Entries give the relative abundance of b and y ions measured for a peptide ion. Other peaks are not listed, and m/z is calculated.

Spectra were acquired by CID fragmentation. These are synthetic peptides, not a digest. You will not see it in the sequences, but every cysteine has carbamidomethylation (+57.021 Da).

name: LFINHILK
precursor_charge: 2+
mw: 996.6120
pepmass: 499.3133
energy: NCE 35
x: [147.113, 255.674, 260.197, 261.160, 313.176, 369.237, 373.281, 374.244, 488.287, 510.340, 624.383, 625.346, 737.467, 738.430, 851.514, 884.535]
int: [3, 3, 7, 31, 1, 25, 5, 5, 3, 5, 18, 31, 37, 100, 3, 1]
annotation: ["y1", "y4²⁺", "y2", "b2", "b5²⁺", "y6²⁺", "y3", "b3", "b4", "y4", "y5", "b5", "y6", "b6", "b7", "y7"]

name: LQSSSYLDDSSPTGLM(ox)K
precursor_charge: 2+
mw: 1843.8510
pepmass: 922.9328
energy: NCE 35
x: [294.148, 329.182, 407.232, 416.214, 464.254, 503.246, 565.301, 662.354, 666.309, 671.813, 715.329, 749.386, 758.845, 779.393, 802.361, 836.418, 866.391, 894.420, 951.445, 1009.447, 1066.472, 1096.479, 1179.556, 1183.511, 1342.620, 1381.612, 1429.651, 1438.633, 1516.684, 1551.717, 1603.716, 1698.753]
int: [7, 6, 5, 3, 12, 5, 3, 79, 8, 1, 4, 39, 2, 10, 12, 41, 7, 17, 41, 19, 100, 10, 77, 18, 37, 6, 21, 3, 19, 9, 51, 6]
annotation: ["y2", "b3", "y3", "b4", "y4", "b5", "y5", "y6", "b6", "y12²⁺", "y13²⁺", "y7", "y14²⁺", "b7", "y15²⁺", "y8", "y16²⁺", "b8", "y9", "b9", "y10", "b10", "y11", "b11", "y12", "b13", "y13", "b14", "y14", "b15", "y15", "b16"]

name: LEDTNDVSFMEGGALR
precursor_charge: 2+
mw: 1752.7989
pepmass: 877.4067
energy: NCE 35
x: [288.203, 358.161, 359.240, 416.262, 459.209, 473.283, 573.251, 602.326, 648.306, 688.278, 733.366, 756.343, 787.347, 820.865, 880.435, 967.467, 1021.447, 1066.535, 1152.488, 1181.562, 1281.530, 1295.605, 1338.552, 1395.573, 1396.653, 1466.610, 1511.679, 1579.694]
int: [2, 1, 3, 3, 2, 21, 3, 20, 2, 9, 27, 8, 23, 2, 1, 100, 6, 19, 5, 13, 7, 9, 2, 1, 4, 3, 6, 4]
annotation: ["y2", "b3", "y3", "y4", "b4", "y5", "b5", "y6", "y12²⁺", "b6", "y7", "y14²⁺", "b7", "y15²⁺", "y8", "y9", "b9", "y10", "b10", "y11", "b11", "y12", "b12", "b13", "y13", "b14", "y14", "b15"]

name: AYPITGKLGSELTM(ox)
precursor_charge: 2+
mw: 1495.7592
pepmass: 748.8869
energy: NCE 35
x: [267.101, 332.160, 380.185, 445.245, 494.777, 509.228, 526.768, 546.292, 559.298, 583.310, 596.260, 603.314, 631.837, 653.281, 666.364, 713.368, 731.409, 766.365, 844.493, 894.460, 901.514, 951.482, 988.546, 1052.529, 1117.589, 1165.613, 1230.673, 1262.666, 1331.721]
int: [5, 2, 4, 3, 1, 2, 1, 5, 1, 2, 7, 2, 100, 8, 8, 6, 18, 7, 7, 3, 8, 14, 3, 16, 8, 2, 7, 5, 6]
annotation: ["y2", "b3", "y3", "b4", "b10²⁺", "y4", "y10²⁺", "b5", "b11²⁺", "y11²⁺", "y5", "b6", "y12²⁺", "y6", "b13²⁺", "y13²⁺", "b7", "y7", "b8", "y8", "b9", "y9", "b10", "y10", "b11", "y11", "b12", "y12", "b13"]

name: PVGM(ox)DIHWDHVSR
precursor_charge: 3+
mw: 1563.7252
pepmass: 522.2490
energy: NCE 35
x: [197.128, 249.643, 262.151, 361.219, 383.681, 400.196, 401.185, 468.725, 476.721, 498.278, 516.212, 525.267, 534.234, 582.781, 602.764, 613.305, 629.296, 652.298, 656.299, 684.809, 695.814, 734.344, 766.355, 799.385, 936.443]
int: [6, 1, 2, 2, 5, 7, 1, 15, 3, 13, 38, 1, 3, 2, 1, 7, 2, 10, 2, 100, 1, 20, 3, 16, 1]
annotation: ["b2", "y4²⁺", "y2", "y3", "b7²⁺", "y6²⁺", "b4", "y7²⁺", "b8²⁺", "y4", "b5", "y8²⁺", "b9²⁺", "y9²⁺", "b10²⁺", "y5", "b6", "b11²⁺", "y10²⁺", "y11²⁺", "b12²⁺", "y12²⁺", "b7", "y6", "y7"]

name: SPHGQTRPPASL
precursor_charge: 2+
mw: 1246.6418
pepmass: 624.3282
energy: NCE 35
x: [484.277, 515.265, 532.286, 558.781, 580.812, 741.425, 764.380, 869.484, 926.505]
int: [3, 2, 100, 2, 1, 1, 2, 2, 4]
annotation: ["y5", "b10²⁺", "y10²⁺", "b11²⁺", "y11²⁺", "y7", "b7", "y8", "y9"]

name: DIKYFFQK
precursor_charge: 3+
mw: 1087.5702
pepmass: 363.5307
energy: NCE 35
x: [147.113, 211.624, 229.118, 260.642, 275.171, 285.158, 334.176, 357.213, 407.710, 422.240, 430.737, 471.740, 487.279, 520.277, 569.308, 667.345, 732.372]
int: [3, 7, 13, 2, 6, 8, 4, 2, 2, 41, 100, 2, 10, 5, 3, 5, 4]
annotation: ["y1", "y3²⁺", "b2", "b4²⁺", "y2", "y4²⁺", "b5²⁺", "b3", "b6²⁺", "y3", "y6²⁺", "b7²⁺", "y7²⁺", "b4", "y4", "b5", "y5"]